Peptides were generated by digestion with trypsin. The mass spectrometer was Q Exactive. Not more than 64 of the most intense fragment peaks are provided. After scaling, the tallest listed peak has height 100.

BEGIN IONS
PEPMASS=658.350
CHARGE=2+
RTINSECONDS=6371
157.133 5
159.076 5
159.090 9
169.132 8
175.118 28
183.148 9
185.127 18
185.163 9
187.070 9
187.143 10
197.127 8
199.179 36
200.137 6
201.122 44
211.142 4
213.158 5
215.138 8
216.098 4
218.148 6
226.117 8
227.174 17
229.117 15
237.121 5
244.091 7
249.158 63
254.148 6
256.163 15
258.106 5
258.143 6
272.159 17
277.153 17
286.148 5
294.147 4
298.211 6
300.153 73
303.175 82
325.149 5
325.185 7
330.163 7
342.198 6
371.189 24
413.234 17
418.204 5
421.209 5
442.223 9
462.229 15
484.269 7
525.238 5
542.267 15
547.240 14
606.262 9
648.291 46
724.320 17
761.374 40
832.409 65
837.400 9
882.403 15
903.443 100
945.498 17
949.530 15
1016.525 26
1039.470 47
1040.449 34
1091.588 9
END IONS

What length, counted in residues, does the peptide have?
12 residues in total.

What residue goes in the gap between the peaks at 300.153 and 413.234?
They sit 113.081 apart, and that matches leucine or isoleucine (L/I) (residue mass 113.084).

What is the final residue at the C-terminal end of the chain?
R, arginine.

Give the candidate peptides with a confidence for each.
ADIIAALTEDQR
Confidence in the match: 0.90

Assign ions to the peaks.
903.44 is y8; 303.18 is y2; 300.15 is b3; 832.41 is y7; 648.29 is y5; 201.12 is int(DI-CO); 761.37 is y6; 199.18 is int(II-CO); 175.12 is y1; 1016.53 is y9; 185.13 is int(IA); 272.16 is a3; 227.17 is int(II); 413.23 is b4; 229.12 is int(DI); 256.16 is int(IAA); 547.24 is y4; 187.14 is int(LT-CO); 187.07 is b2; 215.14 is int(LT); 197.13 is int(LT-H2O); 244.09 is int(DQ); 484.27 is b5; 342.20 is int(DII); 298.21 is int(IIA); 159.08 is a2; 418.20 is y3; 157.13 is int(IA-CO); 286.15 is y2-NH3; 216.10 is int(DQ-CO)

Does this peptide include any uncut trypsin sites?
No site was missed.

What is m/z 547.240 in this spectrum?
The peak at m/z 547.240 is the ion y4, which here means the last 4 residues (EDQR), charge 1+.

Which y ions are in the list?
y1, y2, y3, y4, y5, y6, y7, y8 and y9.

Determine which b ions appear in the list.
b2, b3, b4 and b5.